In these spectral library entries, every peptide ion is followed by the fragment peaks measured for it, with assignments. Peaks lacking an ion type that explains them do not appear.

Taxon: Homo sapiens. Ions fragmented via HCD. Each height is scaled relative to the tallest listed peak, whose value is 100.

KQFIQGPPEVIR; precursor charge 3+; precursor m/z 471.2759
```
120.081 / 5 b2-H2O^2
127.087 / 6 internal GP-CO
155.082 / 3 internal GP
158.093 / 2 y1-NH3
175.119 / 9 y1
186.088 / 2 internal QG
195.113 / 2 internal PP
199.108 / 2 internal PE-CO
227.103 / 7 internal PE
239.150 / 2 b2-H2O
240.134 / 2 b2-NH3
257.161 / 3 b2
271.176 / 2 y2-NH3
276.134 / 3 internal QF
288.203 / 3 y2
307.188 / 7 y5^2
314.182 / 2 b5-H2O^2
323.190 / 2 b5^2
326.170 / 6 internal PEV
351.702 / 3 b6^2
355.714 / 15 y6^2
370.245 / 2 y3-NH3
386.220 / 3 b3-H2O
387.207 / 1 b3-NH3
387.271 / 10 y3
389.218 / 4 internal QFI
404.230 / 7 b3
439.251 / 3 y8-H2O^2
446.240 / 2 internal FIQG
489.319 / 3 a4
498.303 / 2 y4-H2O
500.285 / 2 b4-NH3
516.316 / 9 y4
517.315 / 14 b4
595.360 / 1 y5-H2O
596.341 / 4 y5-NH3
613.368 / 100 y5
645.370 / 1 b5
684.383 / 4 b6-H2O
685.370 / 7 b6-NH3
702.394 / 21 b6
710.421 / 12 y6
767.441 / 22 y7
895.498 / 1 y8
```
Estimated confidence: 99%